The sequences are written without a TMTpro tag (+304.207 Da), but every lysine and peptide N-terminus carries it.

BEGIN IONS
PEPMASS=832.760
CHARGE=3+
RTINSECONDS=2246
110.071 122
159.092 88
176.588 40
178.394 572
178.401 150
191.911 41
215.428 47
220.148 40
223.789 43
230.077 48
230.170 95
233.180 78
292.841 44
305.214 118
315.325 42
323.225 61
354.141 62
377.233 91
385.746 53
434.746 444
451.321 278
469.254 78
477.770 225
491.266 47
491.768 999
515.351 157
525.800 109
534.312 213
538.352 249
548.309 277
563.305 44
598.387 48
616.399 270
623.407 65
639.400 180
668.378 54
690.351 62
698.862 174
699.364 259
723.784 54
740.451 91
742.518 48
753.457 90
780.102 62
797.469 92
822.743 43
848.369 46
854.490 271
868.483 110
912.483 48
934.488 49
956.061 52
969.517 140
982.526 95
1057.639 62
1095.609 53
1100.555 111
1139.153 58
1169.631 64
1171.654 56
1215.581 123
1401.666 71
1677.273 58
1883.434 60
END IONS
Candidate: PLTHDNIWDMDGGTTSK, probability 0.99
Elemental formula: C96[13C]14H172N24[15N]4O35S
Explained intensity: 64%
Bonds covered: 15 of 16
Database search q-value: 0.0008
Order not shown by the fragments: P1-L2
Peak identities:
y1: 451.321
y2: 538.352
y3: 639.400
y4: 740.451
y5: 797.469
y6: 854.490
y7: 969.517
y8: 1100.555
y9: 1215.581
y10: 1401.666
b2: 515.351
b3: 616.399
b4: 753.457
b4 2+: 377.233
b5: 868.483
b5 2+: 434.746
b6: 982.526
b6 2+: 491.768
b7: 1095.609
b7 2+: 548.309
b9 2+: 698.862
b3-H2O: 598.387
b9-NH3 2+: 690.351
int(DN): 230.077
int(THD): 354.141
imm(H): 110.071
imm(W): 159.092
whole tag: 305.214
b9 2+ isotope: 699.364

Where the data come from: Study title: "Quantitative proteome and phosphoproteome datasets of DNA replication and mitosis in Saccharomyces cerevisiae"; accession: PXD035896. The sample comes from Saccharomyces cerevisiae. Recorded for this sample: strain: W303; material: cells; genotype: wild type; medium: YEPD (yeast extract, peptone, glucose); method: TMT isobaric labelling. The protease here was trypsin. Peptides were fragmented with HCD.